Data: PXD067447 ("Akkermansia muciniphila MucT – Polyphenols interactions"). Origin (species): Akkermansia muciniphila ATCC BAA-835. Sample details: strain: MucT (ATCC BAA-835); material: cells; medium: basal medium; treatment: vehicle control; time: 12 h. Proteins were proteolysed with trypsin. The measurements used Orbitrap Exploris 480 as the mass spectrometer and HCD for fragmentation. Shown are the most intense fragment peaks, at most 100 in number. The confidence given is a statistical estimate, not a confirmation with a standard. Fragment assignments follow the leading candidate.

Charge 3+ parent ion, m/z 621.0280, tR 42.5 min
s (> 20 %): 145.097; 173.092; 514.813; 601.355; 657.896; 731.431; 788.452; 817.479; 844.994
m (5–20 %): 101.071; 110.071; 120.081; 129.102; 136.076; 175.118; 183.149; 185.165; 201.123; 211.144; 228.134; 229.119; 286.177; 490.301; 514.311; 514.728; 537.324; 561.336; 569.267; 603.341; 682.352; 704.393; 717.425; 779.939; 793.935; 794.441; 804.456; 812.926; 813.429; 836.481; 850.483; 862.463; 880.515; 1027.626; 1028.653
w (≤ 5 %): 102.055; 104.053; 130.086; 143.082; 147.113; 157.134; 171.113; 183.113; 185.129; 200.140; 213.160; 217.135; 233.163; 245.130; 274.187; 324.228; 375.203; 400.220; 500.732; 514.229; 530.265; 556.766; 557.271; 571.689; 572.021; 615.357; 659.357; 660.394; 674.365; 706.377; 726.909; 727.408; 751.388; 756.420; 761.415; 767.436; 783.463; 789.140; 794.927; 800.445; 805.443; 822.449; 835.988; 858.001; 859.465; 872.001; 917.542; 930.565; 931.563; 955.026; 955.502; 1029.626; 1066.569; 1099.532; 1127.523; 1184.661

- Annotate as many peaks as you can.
  y1+ +R 175.12, y4+ +TLT 490.30, y5+ +A 561.34, y7+ +GV 717.43, y8+ +S 804.46, y9+ +L 917.54, y10++ +R 537.32, y11++ +Q 601.36, y12++ +I 657.90, y13++ +F 731.43, y14++ +N 788.45, y15++ +L 844.99, y16++ +A 880.52, b2+ +TA 173.09, b3+ +L 286.18, b4+ +N 400.22, y14-NH3++ 779.94, y15-H2O++ 835.99, y15-NH3++ 836.48, y16-NH3++ 872.00, b5-NH3+ 530.27, a2+ 145.10, p-NH3+++ 615.36, internal-AL-CO 157.13, internal-VA 171.11, internal-LS-H2O 183.11, internal-AL 185.13, internal-LN-CO 200.14, internal-LS 201.12, internal-LN 228.13, internal-LNF 375.20, imm Q 101.07, imm F 120.08

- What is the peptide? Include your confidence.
  TALNFIQRLSGVATLTR
P(correct): 99%

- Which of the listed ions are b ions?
  b2, b3 and b4.

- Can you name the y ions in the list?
  y1, y4, y5, y7, y8, y9, y10, y11, y12, y13, y14, y15 and y16.

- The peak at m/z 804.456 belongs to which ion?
  m/z 804.456 is due to y8+, that is, the last 8 residues (SGVATLTR), charge 1+.